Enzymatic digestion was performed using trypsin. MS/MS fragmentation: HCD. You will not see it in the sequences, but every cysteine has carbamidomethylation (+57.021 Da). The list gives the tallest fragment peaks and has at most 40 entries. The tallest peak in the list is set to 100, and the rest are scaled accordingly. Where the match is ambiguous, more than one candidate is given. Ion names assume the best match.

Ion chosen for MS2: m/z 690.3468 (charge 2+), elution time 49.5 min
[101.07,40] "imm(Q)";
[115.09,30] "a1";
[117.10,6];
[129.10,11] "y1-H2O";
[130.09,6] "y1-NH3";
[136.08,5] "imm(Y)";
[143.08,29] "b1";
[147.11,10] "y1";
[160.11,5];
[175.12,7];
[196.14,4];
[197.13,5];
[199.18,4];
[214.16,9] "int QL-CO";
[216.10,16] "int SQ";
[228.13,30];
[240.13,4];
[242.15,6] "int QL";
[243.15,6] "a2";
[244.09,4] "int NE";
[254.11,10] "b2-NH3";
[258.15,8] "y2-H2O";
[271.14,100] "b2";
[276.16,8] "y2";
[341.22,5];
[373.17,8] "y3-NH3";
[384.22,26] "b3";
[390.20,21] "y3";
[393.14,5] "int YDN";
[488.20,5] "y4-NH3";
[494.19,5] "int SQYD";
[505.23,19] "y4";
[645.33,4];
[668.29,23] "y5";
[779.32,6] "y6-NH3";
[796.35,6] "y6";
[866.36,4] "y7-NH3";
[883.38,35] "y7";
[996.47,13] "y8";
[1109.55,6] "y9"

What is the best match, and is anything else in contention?
(carb)-VQLLSQYDNEK (prob. 99%)